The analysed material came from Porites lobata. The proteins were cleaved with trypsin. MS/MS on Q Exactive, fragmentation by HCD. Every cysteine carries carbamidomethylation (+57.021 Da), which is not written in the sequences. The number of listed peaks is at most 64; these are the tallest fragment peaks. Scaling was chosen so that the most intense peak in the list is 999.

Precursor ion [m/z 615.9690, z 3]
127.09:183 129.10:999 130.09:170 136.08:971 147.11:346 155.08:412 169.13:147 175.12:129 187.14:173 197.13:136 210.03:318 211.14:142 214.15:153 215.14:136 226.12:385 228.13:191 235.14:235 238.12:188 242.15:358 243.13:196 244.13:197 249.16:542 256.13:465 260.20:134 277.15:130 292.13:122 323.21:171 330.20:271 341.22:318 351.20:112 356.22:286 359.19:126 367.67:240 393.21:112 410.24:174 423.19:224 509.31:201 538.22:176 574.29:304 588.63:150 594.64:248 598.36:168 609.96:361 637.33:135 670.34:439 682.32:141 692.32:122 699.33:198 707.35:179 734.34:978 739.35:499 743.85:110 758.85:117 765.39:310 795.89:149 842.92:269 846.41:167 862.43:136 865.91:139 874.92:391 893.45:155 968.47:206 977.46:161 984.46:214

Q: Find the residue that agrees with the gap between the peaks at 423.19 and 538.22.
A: The peaks are 115.03 apart, matching aspartate (D) with residue mass 115.03.

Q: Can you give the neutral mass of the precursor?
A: The calculation (m/z − 1.00728) × 3 returns 1844.885 Da.

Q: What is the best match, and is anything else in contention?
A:
1. PGTINTDGLDKPVDM[Oxidation]EK	confident

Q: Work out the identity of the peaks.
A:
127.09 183 a2
129.10 999 y1-H2O
130.09 170 y1-NH3
136.08 971 ?
147.11 346 y1
155.08 412 b2
169.13 147 ?
175.12 129 ?
187.14 173 ?
197.13 136 ?
210.03 318 ?
211.14 142 ?
214.15 153 ?
215.14 136 ?
226.12 385 ?
228.13 191 a3
235.14 235 ?
238.12 188 b3-H2O
242.15 358 ?
243.13 196 ?
244.13 197 ?
249.16 542 ?
256.13 465 b3
260.20 134 ?
277.15 130 ?
292.13 122 ?
323.21 171 ?
330.20 271 ?
341.22 318 ?
351.20 112 b4-H2O
356.22 286 ?
359.19 126 y3-CH4SO
367.67 240 y6^2
393.21 112 ?
410.24 174 ?
423.19 224 y3
509.31 201 ?
538.22 176 y4
574.29 304 y10^2
588.63 150 ?
594.64 248 precursor-CH4SO^3
598.36 168 ?
609.96 361 precursor-H2O^3
637.33 135 ?
670.34 439 y6-CH4SO
682.32 141 y12^2
692.32 122 ?
699.33 198 b7
707.35 179 y13-CH4SO^2
734.34 978 y6
739.35 499 y13^2
743.85 110 ?
758.85 117 ?
765.39 310 ?
795.89 149 y14^2
842.92 269 y16-CH4SO^2
846.41 167 y15^2
862.43 136 y7
865.91 139 y16-H2O^2
874.92 391 y16^2
893.45 155 ?
968.47 206 ?
977.46 161 y8
984.46 214 b10

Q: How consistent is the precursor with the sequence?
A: m/z (calc) = 615.9681; error = +1.4 ppm.